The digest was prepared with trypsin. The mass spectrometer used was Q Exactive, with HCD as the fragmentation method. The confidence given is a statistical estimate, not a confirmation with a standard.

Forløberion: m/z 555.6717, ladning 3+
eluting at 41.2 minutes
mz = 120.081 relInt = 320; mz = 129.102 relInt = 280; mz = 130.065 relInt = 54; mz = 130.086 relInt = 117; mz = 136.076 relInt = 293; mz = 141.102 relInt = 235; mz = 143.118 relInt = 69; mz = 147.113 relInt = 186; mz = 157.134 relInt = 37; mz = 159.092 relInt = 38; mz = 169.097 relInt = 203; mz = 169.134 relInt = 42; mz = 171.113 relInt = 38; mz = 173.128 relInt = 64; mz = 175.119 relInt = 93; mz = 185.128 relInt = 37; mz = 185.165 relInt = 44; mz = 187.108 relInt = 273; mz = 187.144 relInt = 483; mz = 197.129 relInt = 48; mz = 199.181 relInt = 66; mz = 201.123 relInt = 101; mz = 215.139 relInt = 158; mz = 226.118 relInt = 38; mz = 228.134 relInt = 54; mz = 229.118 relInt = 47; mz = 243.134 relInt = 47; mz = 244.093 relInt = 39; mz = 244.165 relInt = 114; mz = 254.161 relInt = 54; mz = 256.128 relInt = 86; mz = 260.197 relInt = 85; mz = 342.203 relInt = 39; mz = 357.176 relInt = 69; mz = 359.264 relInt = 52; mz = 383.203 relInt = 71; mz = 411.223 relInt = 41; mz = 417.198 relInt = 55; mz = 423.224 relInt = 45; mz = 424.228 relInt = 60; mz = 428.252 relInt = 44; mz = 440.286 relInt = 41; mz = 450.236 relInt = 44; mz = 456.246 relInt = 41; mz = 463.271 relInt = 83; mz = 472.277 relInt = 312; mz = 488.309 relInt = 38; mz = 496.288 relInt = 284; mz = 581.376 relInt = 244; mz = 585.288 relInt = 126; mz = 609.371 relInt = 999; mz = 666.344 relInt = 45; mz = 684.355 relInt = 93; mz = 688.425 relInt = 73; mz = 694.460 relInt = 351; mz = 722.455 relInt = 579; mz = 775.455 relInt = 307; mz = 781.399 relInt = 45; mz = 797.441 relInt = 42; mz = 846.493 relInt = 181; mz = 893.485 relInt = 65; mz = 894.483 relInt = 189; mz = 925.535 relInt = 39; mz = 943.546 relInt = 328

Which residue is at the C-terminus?
The residue is lysine (K).

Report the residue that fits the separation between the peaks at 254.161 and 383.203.
A gap of 129.042 fits glutamate (E), residue mass 129.043.

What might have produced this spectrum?
RPELLIPASSLEVLK - 0.99

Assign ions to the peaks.
129.102 y1-H2O, 130.086 y1-NH3, 141.102 internal-PA-CO, 147.113 y1, 169.097 internal-PA, 173.128 internal-SL-CO, 201.123 internal-SL, 215.139 internal-EL-CO, 229.118 internal-EV, 243.134 internal-EL, 254.161 b2, 256.128 internal-PAS, 260.197 y2, 342.203 internal-LEV, 359.264 y3, 383.203 b3, 417.198 internal-SSLE, 456.246 internal-PASSL, 463.271 y9-H2O++, 472.277 y9++, 488.309 y4, 496.288 b4, 581.376 a5, 585.288 internal-PASSLE, 609.371 b5, 688.425 y6, 694.460 a6, 722.455 b6, 775.455 y7, 846.493 y8, 925.535 y9-H2O, 943.546 y9

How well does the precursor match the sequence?
By calculation the m/z is 555.6697, which means an error of +3.6 ppm.

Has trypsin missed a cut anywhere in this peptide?
No site was missed.